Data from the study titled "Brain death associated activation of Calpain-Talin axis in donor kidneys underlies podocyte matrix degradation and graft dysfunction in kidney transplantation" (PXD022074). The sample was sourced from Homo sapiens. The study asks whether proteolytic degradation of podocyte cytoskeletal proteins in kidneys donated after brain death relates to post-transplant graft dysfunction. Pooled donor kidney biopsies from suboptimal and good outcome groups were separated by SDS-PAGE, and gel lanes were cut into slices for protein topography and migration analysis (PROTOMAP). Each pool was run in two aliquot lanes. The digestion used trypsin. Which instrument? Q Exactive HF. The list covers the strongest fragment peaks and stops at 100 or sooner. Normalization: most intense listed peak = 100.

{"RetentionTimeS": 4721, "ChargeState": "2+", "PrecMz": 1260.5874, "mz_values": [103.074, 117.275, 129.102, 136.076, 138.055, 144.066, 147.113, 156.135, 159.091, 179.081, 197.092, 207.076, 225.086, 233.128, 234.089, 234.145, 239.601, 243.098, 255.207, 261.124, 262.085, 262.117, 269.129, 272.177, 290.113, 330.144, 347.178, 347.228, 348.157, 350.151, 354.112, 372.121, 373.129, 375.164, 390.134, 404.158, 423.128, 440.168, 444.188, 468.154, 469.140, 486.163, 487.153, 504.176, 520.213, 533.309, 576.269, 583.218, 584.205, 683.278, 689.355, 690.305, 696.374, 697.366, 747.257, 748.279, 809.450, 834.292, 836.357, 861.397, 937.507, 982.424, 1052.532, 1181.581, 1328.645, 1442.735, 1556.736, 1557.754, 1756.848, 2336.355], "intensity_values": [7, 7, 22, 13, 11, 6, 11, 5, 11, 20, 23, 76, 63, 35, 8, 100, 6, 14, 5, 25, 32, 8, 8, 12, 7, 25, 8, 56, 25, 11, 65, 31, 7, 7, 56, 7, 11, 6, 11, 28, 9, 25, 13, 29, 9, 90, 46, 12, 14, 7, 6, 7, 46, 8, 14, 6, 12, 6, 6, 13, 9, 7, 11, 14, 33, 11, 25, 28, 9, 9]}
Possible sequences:
1) (+42.01)-EAM(+15.99)NPYSLDIFEDQLYWISK (likely)
Ion assignments:
m/z 129.10: y1-H2O
m/z 136.08: imm Y
m/z 144.07: a1
m/z 147.11: y1
m/z 159.09: imm W
m/z 225.09: b2-H2O
m/z 233.13: int(PY-CO)
m/z 234.09: int(M(+15.99)N-CO)
m/z 234.15: y2
m/z 243.10: b2
m/z 261.12: int(PY)
m/z 262.09: int(M(+15.99)N)
m/z 330.14: int(PYS-H2O)
m/z 347.23: y3
m/z 348.16: int(PYS)
m/z 350.15: int(YW)
m/z 372.12: b3-H2O
m/z 375.16: int(NPY)
m/z 390.13: b3
m/z 486.16: b4-H2O
m/z 487.15: b4-NH3
m/z 504.18: b4
m/z 533.31: y4
m/z 576.27: int(PYSLD)
m/z 583.22: b5-H2O
m/z 584.21: b5-NH3
m/z 696.37: y5
m/z 747.26: b6-NH3
m/z 809.45: y6
m/z 834.29: b7-NH3
m/z 937.51: y7
m/z 1052.53: y8
m/z 1181.58: y9
m/z 1328.65: y10
m/z 1556.74: y12
m/z 1756.85: y14